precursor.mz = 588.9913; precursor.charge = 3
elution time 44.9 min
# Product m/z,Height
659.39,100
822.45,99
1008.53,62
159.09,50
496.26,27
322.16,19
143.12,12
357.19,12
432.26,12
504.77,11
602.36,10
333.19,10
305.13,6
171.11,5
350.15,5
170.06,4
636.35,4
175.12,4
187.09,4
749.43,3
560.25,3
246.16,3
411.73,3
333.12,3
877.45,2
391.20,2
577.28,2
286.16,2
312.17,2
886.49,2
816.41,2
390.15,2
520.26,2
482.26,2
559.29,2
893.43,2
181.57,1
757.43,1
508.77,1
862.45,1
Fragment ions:
175.12	y1 +R
636.35	y5
749.43	y6 +L
886.49	y7 +H
757.43	y13++
508.77	b9++
862.45	b8-NH3
143.12	imm K(ac)
Top hit: HNAVSLSK[Acetyl]HLFSGK[Acetyl]R (35%)
Precursor neutral mass: 1763.952 Da

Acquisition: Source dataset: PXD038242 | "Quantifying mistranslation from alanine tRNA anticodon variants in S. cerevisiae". The specimen is from Saccharomyces cerevisiae. The sample: material: cells; medium: medium lacking leucine and uracil. Digested with trypsin. The mass spectrometer used was Orbitrap Eclipse, with HCD as the fragmentation method.